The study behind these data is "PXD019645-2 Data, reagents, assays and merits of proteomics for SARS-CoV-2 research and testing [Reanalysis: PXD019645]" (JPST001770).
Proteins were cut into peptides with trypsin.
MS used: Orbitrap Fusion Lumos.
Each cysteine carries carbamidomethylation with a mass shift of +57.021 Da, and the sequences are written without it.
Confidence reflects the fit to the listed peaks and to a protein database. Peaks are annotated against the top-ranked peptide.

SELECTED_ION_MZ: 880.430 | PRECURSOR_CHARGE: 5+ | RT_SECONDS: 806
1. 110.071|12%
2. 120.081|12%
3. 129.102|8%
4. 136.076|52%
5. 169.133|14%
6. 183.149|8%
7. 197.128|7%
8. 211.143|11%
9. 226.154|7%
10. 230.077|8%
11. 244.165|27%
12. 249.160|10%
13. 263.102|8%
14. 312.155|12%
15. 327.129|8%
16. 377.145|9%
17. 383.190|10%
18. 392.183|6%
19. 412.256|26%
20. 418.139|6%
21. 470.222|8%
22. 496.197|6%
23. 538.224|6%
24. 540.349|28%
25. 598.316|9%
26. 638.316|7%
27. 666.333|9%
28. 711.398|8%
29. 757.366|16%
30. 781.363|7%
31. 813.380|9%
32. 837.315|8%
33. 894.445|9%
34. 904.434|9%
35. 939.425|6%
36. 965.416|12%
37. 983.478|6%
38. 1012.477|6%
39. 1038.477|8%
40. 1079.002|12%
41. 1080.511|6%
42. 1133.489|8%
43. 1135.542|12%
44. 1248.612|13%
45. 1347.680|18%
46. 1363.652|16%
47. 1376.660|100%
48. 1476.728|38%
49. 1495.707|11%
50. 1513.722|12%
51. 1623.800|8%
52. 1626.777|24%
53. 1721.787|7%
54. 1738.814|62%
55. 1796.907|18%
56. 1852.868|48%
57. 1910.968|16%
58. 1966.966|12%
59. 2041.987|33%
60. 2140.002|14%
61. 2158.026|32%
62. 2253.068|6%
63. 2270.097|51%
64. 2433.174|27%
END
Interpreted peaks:
- y2+, 244.165
- y4+, 412.256
- y5+, 540.349
- y12+, 1376.660
- y13+, 1513.722
- y13++, 757.366
- y14+, 1626.777
- y16+, 1796.907
- y17+, 1910.968
- y18+, 2041.987
- y19++, 1079.002
- y20+, 2270.097
- y20++, 1135.542
- y21+, 2433.174
- y36+++, 1363.652
- b2+, 211.143
- b7+, 711.398
- b12+, 1248.612
- b13+, 1347.680
- b14+, 1476.728
- b15+, 1623.800
- b16+, 1738.814
- b17+, 1852.868
- b18++, 983.478
- y1-H2O+, 129.102
- y2-H2O+, 226.154
- y13-H2O+, 1495.707
- y18-H2O++, 1012.477
- y19-NH3+, 2140.002
- y20-NH3+, 2253.068
- b16-NH3+, 1721.787
- a2+, 183.149
- int(PV-CO), 169.133
- int(PV), 197.128
- int(ND), 230.077
- int(FD), 263.102
- int(PVD), 312.155
- int(PND), 327.129
- int(FDN), 377.145
- int(PVDA), 383.190
- int(YLD), 392.183
- int(DMNG), 418.139
- int(PEDK), 470.222
- int(HPCT), 496.197
- int(PNPND), 538.224
- int(PVDASK), 598.316
- int(PEDKPA), 638.316
- imm. H, 110.071
- imm. F, 120.081
- imm. Y, 136.076
Assignment: IPVDASKPNPNDVEFDNLYLDMNGIIHPCTHPEDKPAPK, probability 0.99
Modifications: only the fixed ones
Molecular formula: C194H297N51O62S2
Bond coverage: 21 of 38
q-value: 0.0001
Order taken from the database: I1-P2, D4-K7, P8-D12, G24-I25, P28-D34, P36-A37, P38-K39